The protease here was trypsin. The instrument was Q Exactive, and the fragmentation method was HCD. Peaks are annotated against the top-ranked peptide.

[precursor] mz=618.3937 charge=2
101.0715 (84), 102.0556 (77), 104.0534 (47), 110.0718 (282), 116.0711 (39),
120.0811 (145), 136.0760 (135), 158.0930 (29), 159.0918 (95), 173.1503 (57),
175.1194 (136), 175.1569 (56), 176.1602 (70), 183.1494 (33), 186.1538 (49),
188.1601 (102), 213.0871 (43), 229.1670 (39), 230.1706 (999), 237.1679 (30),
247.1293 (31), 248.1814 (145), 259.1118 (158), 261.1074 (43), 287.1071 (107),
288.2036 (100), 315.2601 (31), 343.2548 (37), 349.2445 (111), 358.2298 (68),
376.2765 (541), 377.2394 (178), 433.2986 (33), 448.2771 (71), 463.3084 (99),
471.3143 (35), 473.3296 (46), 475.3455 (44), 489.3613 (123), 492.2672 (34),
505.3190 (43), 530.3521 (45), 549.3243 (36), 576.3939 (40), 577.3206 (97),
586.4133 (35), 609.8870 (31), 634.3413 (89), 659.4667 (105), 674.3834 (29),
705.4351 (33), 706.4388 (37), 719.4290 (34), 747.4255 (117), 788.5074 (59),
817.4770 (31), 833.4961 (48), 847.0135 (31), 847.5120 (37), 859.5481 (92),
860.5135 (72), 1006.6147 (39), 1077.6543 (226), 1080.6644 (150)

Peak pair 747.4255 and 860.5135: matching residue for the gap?
A gap of 113.0880 fits leucine or isoleucine (L/I), residue mass 113.0841.

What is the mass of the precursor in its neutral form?
1234.773 Da = 2 × (m/z − 1.00728).

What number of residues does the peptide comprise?
7 residues.

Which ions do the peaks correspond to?
imm(E) 102.06, imm(F) 120.08, tag ion 230.17, a_1 349.24, y_1 376.28, b_1 377.24, b_2 448.28, y_2 489.36, a_3 549.32, b_3 577.32, b_4 634.34, y_4 659.47, a_5 719.43, b_5 747.43, y_5 788.51, y_6 859.55, b_6 860.51

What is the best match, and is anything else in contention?
(tmt)-FAEGILK(tmt)
Match confidence: 99%